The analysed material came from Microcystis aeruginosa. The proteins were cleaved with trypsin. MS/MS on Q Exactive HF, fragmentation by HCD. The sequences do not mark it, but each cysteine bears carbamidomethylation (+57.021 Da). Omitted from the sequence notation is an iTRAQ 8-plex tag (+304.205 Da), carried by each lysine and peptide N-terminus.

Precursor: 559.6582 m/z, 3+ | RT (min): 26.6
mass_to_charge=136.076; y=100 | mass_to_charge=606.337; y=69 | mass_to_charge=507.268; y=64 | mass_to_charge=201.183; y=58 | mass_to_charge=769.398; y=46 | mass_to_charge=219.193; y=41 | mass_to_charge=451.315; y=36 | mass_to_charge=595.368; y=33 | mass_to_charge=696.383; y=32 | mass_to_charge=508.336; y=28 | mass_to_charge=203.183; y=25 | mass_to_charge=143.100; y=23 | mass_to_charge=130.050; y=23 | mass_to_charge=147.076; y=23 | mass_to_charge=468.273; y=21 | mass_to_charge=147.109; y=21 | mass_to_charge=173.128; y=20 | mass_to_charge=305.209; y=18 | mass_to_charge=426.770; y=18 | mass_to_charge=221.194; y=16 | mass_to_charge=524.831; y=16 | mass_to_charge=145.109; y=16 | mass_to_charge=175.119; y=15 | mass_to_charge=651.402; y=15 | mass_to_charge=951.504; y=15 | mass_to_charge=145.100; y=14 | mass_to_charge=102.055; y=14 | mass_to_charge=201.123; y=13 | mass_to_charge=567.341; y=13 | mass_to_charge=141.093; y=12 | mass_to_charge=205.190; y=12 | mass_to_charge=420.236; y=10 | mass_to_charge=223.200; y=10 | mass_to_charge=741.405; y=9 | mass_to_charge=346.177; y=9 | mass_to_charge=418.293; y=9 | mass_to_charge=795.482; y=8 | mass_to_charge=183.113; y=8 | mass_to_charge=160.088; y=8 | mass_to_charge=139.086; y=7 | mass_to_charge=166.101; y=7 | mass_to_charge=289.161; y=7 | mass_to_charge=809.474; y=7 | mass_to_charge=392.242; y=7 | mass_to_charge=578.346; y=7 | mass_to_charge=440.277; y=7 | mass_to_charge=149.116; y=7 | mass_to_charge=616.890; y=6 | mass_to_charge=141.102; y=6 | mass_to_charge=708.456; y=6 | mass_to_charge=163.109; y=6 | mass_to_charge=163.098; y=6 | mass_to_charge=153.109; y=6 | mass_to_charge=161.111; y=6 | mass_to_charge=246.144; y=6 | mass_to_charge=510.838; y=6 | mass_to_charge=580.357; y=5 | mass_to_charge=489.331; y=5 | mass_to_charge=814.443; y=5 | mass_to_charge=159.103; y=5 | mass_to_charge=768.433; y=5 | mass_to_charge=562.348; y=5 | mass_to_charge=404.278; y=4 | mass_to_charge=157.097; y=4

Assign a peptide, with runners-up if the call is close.
SDVYISLSGK - 0.99

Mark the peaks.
{"136.076": "immonium Y", "305.209": "cleaved tag", "392.242": "b1", "451.315": "y1", "507.268": "b2", "508.336": "y2", "578.346": "a3", "595.368": "y3", "606.337": "b3", "708.456": "y4", "741.405": "a4", "769.398": "b4", "795.482": "y5", "951.504": "b6-H2O"}

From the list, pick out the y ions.
y1, y2, y3, y4 and y5.

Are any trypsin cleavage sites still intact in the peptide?
None were missed.

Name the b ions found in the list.
b1, b2, b3 and b4.